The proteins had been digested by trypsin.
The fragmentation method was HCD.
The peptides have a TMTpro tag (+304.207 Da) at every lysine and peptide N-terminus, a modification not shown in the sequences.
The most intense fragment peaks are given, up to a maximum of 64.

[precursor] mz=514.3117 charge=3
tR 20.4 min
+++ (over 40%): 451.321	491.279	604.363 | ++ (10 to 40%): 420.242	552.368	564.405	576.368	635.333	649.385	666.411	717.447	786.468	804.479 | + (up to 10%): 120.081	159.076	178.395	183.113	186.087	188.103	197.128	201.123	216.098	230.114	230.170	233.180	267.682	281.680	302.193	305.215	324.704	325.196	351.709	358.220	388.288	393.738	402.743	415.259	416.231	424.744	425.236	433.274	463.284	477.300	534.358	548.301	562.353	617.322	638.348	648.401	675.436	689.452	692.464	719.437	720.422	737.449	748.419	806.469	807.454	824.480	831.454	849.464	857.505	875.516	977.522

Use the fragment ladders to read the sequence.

The precursor's neutral mass is 1539.913 Da, given m/z 514.3117 and charge 3+.

y series, C-terminal end first, starting from the mass of water plus a proton (19.018):
y1 451.321: +432.303 = K(+304.21)
y2 552.368: +101.047 = T
y3 666.411: +114.043 = N
y4 737.449: +71.038 = A
y5 824.480: +87.031 = S
Intact peptide (MH+) less the final y ion: 716.44 = a gap, not read here

b series, read from the N-terminus, beginning at a proton (1.007):
b1 420.242: +419.235 = D with the terminal +304.21
b2 491.279: +71.037 = A
b3 604.363: +113.084 = L/I
b4 717.447: +113.084 = L/I
b5 804.479: +87.032 = S
b6 875.516: +71.037 = A
(MH+ - H2O) less the final b ion: 647.39 = a gap, not read here

matched_peptide = DALLSANTK; calculated_mass = 1539.912 Da. Caveat: nothing in these steps tells L from I.

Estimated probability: 0.99
Peak assignments: int(SA) 159.076, int(LS-H2O) 183.113, int(AN) 186.087, int(NT-CO) 188.103, int(LS) 201.123, int(NT) 216.098, y2-H2O++ 267.682, intact tag 305.215, y3-H2O++ 324.704, y3-NH3++ 325.196, b1 420.242, y1 451.321, a2 463.284, b2 491.279, y2-H2O 534.358, y2 552.368, a3 576.368, b3 604.363, y3-H2O 648.401, y3-NH3 649.385, y3 666.411, a4 689.452, b4 717.447, y4-H2O 719.437, y4-NH3 720.422, y4 737.449, b5-H2O 786.468, b5 804.479, y5-H2O 806.469, y5-NH3 807.454, y5 824.480, b6-H2O 857.505, b6 875.516